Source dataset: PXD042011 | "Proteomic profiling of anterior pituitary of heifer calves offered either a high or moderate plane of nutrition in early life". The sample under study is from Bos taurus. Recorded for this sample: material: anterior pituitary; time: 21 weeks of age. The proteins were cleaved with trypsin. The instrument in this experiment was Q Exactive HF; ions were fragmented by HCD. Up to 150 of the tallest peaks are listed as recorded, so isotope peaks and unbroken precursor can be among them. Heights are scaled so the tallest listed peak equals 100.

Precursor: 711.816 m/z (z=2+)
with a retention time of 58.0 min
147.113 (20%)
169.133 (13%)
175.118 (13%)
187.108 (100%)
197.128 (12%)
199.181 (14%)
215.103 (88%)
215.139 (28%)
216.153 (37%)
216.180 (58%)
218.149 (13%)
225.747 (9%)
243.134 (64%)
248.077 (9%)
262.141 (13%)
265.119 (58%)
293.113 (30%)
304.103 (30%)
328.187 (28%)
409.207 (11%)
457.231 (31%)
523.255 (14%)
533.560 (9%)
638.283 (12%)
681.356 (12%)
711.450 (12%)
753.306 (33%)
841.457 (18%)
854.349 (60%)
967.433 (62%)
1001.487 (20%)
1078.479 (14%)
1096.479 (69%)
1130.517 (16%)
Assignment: YEEC[+57.0215]SFEFIAK
ID confidence: almost certain
Modified residues: carbamidomethylation on C4; Molecular formula: C65H91N13O21S; Backbone bonds with an ion: 5 of 10; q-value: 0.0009; Protein match: CD59 glycoprotein (CD59, Q32PA1); Residues: 66-76; Organism: Bos taurus; Precursor neutral mass: 1421.617 Da; Order not shown by the fragments: Y1-E2, S5-I9
Fragment ions: 147.113 y1, 218.149 y2, 265.119 a2, 293.113 b2, 841.457 y7, 1001.487 y8, 1130.517 y9